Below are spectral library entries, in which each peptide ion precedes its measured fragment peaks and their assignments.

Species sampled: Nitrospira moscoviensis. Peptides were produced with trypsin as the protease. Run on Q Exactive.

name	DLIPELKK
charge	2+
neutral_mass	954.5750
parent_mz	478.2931
69.070,0.01
70.066,0.09 "Imm-P"
72.081,0.20
72.467,0.04
74.060,0.04
84.045,0.04 "Imm-E-H2O"
84.081,0.07 "Imm-K-NH3"
86.097,1.00 "Imm-L/I"
88.039,0.02 "a1"
101.071,0.03
102.055,0.02 "Imm-E"
104.053,0.02
110.071,0.02
112.086,0.02
120.080,0.04
129.102,0.18 "y1-H2O"
130.086,0.03 "y1-NH3"
136.075,0.13
143.117,0.02
147.112,0.04 "y1"
158.092,0.03
159.076,0.02
167.055,0.02
171.112,0.02
173.128,0.02
175.118,0.09
183.112,0.02
187.071,0.03
187.106,0.02
199.107,0.02 "int. PE-CO"
199.180,0.03
201.122,0.54 "a2"
227.101,0.15 "int. PE"
229.117,0.38 "b2"
239.094,0.02
242.185,0.10 "int. LK"
246.156,0.02
275.207,0.07 "y2"
299.061,0.02
300.154,0.04
303.176,0.03
307.696,0.07 "y5++"
340.185,0.13 "int. IPE"
342.201,0.01 "b3"
343.170,0.01
360.197,0.03
388.290,0.06 "y3"
416.259,0.03
459.264,0.06
468.280,0.05 "int. PELK"
471.229,0.02
486.289,0.02
517.330,0.02 "y4"
527.293,0.02
544.319,0.08
556.317,0.03
558.333,0.05
584.311,0.03
588.304,0.02
596.371,0.02 "y5-H2O"
614.384,0.32 "y5"
629.366,0.02
657.401,0.06
727.466,0.05 "y6"
Conf.: 99%

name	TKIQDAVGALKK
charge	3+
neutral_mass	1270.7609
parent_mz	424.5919
101.071,0.06 "Imm-Q"
110.071,0.08
117.102,0.10
120.080,0.05
129.065,0.03
129.102,1.00 "y1-H2O"
130.086,0.06 "y1-NH3"
131.118,0.03
136.075,0.02
143.118,0.02
147.112,0.09 "y1"
157.097,0.02
175.118,0.07
194.081,0.03
199.180,0.11
200.139,0.02
204.949,0.02
211.107,0.05
226.118,0.04
228.133,0.10 "int. AVG"
230.148,0.06 "b2"
239.138,0.02
242.149,0.05 "int. GAL"
242.185,0.09
244.092,0.02
244.128,0.02
257.195,0.04 "y2-H2O"
258.678,0.05 "y5++"
275.207,0.11 "y2"
290.966,0.03
293.661,0.04 "b5++"
297.664,0.02
306.669,0.04
310.181,0.02
313.222,0.02 "int. ALK"
332.157,0.02
357.175,0.04 "int. IQD"
388.293,0.04 "y3"
413.225,0.03
416.210,0.02
428.208,0.02
447.227,0.02
448.230,0.02
456.764,0.02 "y9-NH3++"
459.323,0.02 "y4"
516.348,0.30 "y5"
521.760,0.02
522.296,0.03
548.277,0.04
549.278,0.06
556.304,0.02
584.297,0.02
586.319,0.09 "b5"
587.315,0.02
615.417,0.06 "y6"
619.354,0.23
640.327,0.04 "b6-NH3"
657.354,0.07 "b6"
686.448,0.02 "y7"
695.338,0.03
696.347,0.06
697.349,0.08
801.471,0.02 "y8"
825.433,0.02
Conf.: 99%

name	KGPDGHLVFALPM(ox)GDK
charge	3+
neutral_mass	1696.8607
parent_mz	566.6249
120.080,0.51 "Imm-F"
129.102,0.65 "y1-H2O"
130.085,0.24 "y1-NH3"
136.075,0.11
147.112,0.22 "y1"
157.097,0.10
175.118,0.20
183.148,0.15
185.165,0.37 "int. LV-CO"
186.123,0.08 "b2"
195.952,0.08
213.159,0.23 "int. LV"
214.117,0.14
215.082,0.08
219.112,0.10 "b5-H2O++"
245.094,0.11 "int. PM(ox)"
257.161,0.08
282.648,0.16
288.132,0.09 "b6-NH3++"
289.135,0.10
296.644,0.38 "b6++"
297.150,0.08
319.160,0.11 "y3"
331.175,0.08
339.189,0.12
343.205,0.09
353.148,0.12
353.185,0.39 "b7++"
379.162,0.09
388.722,0.18
402.720,0.20 "b8++"
417.141,0.10 "int. PM(ox)GD"
426.272,0.09
451.265,0.08
464.185,0.11
469.281,0.23
476.256,0.09 "b9++"
481.243,0.13
499.249,0.64 "y5-CH4SO"
518.815,0.16
545.241,0.11 "y5-H2O"
563.247,0.69 "y5"
575.261,0.12 "b6-NH3"
577.272,0.11
582.848,0.15
592.280,1.00 "b6"
592.365,0.10
612.331,0.15 "y6-CH4SO"
623.609,0.08
664.384,0.16
676.334,0.12 "y6"
683.373,0.12 "y7-CH4SO"
705.367,0.33 "b7"
747.367,0.12 "y7"
772.426,0.15
800.432,0.18
804.437,0.15 "b8"
830.438,0.22 "y8-CH4SO"
836.202,0.12
894.438,0.16 "y8"
920.530,0.11
930.494,0.08
1408.344,0.08
1536.155,0.08
Conf.: 99%

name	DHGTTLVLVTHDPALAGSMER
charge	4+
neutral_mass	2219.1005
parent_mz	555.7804
170.058,0.08
175.118,0.46 "y1"
185.128,0.08 "int. AL"
185.164,0.11
236.066,0.12
244.242,0.08
252.615,0.08 "y4-H2O++"
253.092,0.90 "b2"
272.170,0.26
301.012,0.10
304.160,0.20 "y2"
310.112,0.16 "b3"
354.140,0.22 "int. THD"
411.160,0.09 "b4"
421.180,0.08 "int. HDPA"
435.200,0.23 "y3"
454.207,0.07
494.197,0.16 "b5-H2O"
512.211,0.09 "b5"
522.231,0.33 "y4"
539.290,0.09
566.290,0.12
567.785,0.08
579.252,1.00 "y5"
587.815,0.12 "b11++"
607.280,0.18 "b6-H2O"
625.294,0.36 "b6"
626.289,0.09
636.823,0.11
645.323,0.45 "b12++"
650.290,0.80 "y6"
685.347,0.10
693.850,0.20 "b13++"
720.365,0.13 "b14-H2O++"
724.363,0.33 "b7"
729.368,0.34 "b14++"
734.367,0.09
763.374,0.11 "y7"
785.377,0.10
836.187,0.11
837.446,0.15 "b8"
913.474,0.09
931.468,0.21 "y9"
933.487,0.09
1037.565,0.10 "b10"
1199.145,0.10
1796.840,0.09
1881.253,0.11
2210.545,0.10
Conf.: 99%